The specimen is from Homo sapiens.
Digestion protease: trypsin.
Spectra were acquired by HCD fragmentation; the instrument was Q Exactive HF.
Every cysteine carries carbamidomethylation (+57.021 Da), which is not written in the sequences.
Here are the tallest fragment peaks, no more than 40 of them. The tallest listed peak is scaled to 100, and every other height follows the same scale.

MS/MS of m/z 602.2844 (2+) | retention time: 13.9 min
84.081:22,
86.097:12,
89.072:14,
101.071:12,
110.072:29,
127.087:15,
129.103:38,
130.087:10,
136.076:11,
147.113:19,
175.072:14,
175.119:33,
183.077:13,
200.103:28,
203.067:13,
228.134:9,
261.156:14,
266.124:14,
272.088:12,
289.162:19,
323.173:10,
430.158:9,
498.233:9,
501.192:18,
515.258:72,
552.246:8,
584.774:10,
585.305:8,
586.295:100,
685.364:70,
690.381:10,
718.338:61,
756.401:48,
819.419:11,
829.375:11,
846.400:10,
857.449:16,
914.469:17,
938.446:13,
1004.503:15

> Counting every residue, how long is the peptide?
12 residues long.

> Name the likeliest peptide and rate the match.
* DSSGTAVAPENR | 99%

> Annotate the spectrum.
{"a2+": 175.072, "y1+": 175.119, "b2+": 203.067, "b3-H2O+": 272.088, "y2+": 289.162, "b5-H2O+": 430.158, "y4-NH3+": 498.233, "b6-H2O+": 501.192, "y4+": 515.258, "y5+": 586.295, "y6+": 685.364, "y7+": 756.401, "y8+": 857.449, "y9+": 914.469}